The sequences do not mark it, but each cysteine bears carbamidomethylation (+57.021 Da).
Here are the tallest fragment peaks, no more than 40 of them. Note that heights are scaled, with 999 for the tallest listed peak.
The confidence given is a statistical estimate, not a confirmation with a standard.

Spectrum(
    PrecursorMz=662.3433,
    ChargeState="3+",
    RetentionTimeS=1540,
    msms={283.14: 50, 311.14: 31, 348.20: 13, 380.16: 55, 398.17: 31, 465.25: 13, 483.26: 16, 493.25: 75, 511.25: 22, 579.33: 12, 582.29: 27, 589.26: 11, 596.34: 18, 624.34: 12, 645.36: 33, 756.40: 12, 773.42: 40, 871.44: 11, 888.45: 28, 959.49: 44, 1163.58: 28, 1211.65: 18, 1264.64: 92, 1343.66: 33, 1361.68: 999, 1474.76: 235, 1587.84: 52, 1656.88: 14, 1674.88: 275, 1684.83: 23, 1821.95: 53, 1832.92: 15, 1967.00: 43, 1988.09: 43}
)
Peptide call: YFSLIPTGFADENINKR, 0.99
Modifications: none
Formula: C91H137N23O27
Theoretical neutral mass: 1984.0054 Da
Share of listed intensity explained: 91%
Bonds covered: 10 of 16
Taxon: Mus musculus
Observed mass: 1984.008 Da
Residues whose order the peaks leave open: G8-F9, E12-R17
Ion assignments: y6 at 773.42 | y7 at 888.45 | y8 at 959.49 | y10 at 1163.58 | y10^2+ at 582.29 | y11 at 1264.64 | y12 at 1361.68 | y13 at 1474.76 | y14 at 1587.84 | y15 at 1674.88 | y16 at 1821.95 | b2 at 311.14 | b3 at 398.17 | b4 at 511.25 | b5 at 624.34 | y6-17 at 756.40 | y7-17 at 871.44 | y12-18 at 1343.66 | y15-18 at 1656.88 | b3-18 at 380.16 | b4-18 at 493.25 | a2 at 283.14 | a5 at 596.34 | internal PTGFAD at 589.26

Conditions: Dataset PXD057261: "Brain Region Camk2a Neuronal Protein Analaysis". The sample was sourced from Mus musculus. Sample conditions: extract: BONCAT-labelled protein enrichment (DBCO beads). Digestion of the proteins employed trypsin. The instrument used was timsTOF Pro.